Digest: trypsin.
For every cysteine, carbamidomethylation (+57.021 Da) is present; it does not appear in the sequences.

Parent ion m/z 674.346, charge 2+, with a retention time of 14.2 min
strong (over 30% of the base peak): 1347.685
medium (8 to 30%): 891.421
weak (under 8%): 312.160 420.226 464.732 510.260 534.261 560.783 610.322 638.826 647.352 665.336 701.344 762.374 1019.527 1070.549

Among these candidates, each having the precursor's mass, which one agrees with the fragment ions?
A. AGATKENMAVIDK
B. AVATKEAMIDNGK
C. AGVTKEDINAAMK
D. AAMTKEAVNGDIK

Final answer: C, AGVTKEDINAAMK.

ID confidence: very strong
Marked peaks: 420.226: y4, 464.732: b9^2, 510.260: y9^2, 534.261: y5, 560.783: y10^2, 610.322: y11^2, 638.826: y12^2, 647.352: y6, 665.336: parent-H2O^2, 701.344: b7, 762.374: y7, 891.421: y8, 1019.527: y9, 1070.549: b11, 1347.685: parent